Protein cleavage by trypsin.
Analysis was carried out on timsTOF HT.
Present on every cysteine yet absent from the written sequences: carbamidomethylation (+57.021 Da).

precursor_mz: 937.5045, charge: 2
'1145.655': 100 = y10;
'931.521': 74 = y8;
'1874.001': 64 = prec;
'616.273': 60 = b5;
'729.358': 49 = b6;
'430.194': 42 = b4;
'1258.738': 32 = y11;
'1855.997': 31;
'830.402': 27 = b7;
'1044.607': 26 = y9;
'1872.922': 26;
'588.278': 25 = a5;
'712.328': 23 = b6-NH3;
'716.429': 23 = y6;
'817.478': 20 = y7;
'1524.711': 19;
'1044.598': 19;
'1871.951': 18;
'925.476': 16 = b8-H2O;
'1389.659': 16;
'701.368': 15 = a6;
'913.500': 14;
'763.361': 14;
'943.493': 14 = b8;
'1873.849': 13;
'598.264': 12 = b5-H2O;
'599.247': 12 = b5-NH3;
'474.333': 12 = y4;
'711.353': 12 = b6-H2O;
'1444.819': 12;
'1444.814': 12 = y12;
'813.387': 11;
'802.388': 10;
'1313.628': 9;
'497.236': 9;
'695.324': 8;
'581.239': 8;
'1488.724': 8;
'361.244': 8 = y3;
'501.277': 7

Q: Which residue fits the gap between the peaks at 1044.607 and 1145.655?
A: Observed difference: 101.048. Matching residue: threonine (T). Residue mass: 101.048.

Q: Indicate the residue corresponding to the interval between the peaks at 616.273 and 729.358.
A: Observed 113.085, residue mass 113.084, matched to leucine or isoleucine (L/I).

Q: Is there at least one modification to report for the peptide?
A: No, nothing to report.

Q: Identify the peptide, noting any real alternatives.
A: TNVDWITLNTNQLTLK
Match probability: 0.99

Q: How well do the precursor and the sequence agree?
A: Expected m/z 937.5045; deviation 0.0 ppm.

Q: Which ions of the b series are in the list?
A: b4, b5, b6, b7 and b8.

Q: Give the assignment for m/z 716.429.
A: Assignment for m/z 716.429: y6, i.e. the last 6 residues (NQLTLK), charge 1+.

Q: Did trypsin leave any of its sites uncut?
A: No missed cleavages.